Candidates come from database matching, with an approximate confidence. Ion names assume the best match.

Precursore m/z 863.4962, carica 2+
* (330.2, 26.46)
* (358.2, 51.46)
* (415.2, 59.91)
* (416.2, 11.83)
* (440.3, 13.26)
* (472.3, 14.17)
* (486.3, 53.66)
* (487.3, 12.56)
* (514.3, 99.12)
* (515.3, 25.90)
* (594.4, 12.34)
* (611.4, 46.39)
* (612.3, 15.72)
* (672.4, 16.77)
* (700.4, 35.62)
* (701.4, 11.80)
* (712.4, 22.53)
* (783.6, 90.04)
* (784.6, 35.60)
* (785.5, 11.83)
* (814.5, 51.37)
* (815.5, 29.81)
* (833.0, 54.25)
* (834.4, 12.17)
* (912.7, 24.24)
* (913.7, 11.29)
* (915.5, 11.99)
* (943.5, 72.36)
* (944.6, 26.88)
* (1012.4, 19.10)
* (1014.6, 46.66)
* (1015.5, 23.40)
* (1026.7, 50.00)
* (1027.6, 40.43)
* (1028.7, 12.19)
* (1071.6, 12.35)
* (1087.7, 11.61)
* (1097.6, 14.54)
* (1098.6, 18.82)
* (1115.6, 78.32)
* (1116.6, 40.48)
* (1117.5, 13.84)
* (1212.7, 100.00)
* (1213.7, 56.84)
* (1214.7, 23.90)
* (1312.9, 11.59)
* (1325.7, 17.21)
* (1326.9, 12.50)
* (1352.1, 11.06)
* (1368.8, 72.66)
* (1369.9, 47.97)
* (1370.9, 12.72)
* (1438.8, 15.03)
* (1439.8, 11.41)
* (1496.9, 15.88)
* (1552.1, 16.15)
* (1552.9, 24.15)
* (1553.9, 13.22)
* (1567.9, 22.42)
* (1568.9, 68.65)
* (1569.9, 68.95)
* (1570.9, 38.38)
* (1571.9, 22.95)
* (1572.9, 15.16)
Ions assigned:
611.4 y(5)
712.4 y(6) +T
783.6 y(7) +A
1026.7 y(9) +NE
1212.7 y(10) +W
1368.8 y(12) +GV
358.2 b(1) +(tmt)-Q
415.2 b(2) +G
700.4 b(4) +VW
814.5 b(5) +N
943.5 b(6) +E
1014.6 b(7) +A
1115.6 b(8) +T
1325.7 b(10) +PL
1438.8 b(11) +L
594.4 y(5)-NH3
1097.6 b(8)-H2O
1098.6 b(8)-NH3
330.2 a(1)
486.3 a(3)
672.4 a(4)
915.5 a(6)
514.3 b(3) or y(4)
416.2 b(2) M+1
612.3 y(5) M+1
701.4 b(4) M+1
784.6 y(7) M+1
815.5 b(5) M+1
944.6 b(6) M+1
1015.5 b(7) M+1
1027.6 y(9) M+1
1116.6 b(8) M+1
1213.7 y(10) M+1
1326.9 b(10) M+1
1369.9 y(12) M+1
1439.8 b(11) M+1
Peptide: (tmt)-QGVWNEATPLLIR (very strong)
Molecular formula: C76[13C]4H129N20[15N]O21; Calculated mass: 1724.9776 Da; Cleavages seen: 10 of 12; Precursor neutral mass: 1724.978 Da; Stretches of unproven order: P9-L10, I12-R13

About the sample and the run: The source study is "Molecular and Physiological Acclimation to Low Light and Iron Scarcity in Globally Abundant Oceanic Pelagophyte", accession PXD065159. Organism: Pelagomonas calceolata. Recorded for this sample: strain: CCMP1756; material: cells; medium: Aquil synthetic seawater; mixed conditions: iron replete, deplete and resupply at high and low light, day and night, plus pooled reference; fraction: 4. Enzyme: trypsin. Fragmentation: CID; instrument: LTQ Orbitrap Velos. Low-resolution MS/MS; allow 0.5 m/z on fragment masses.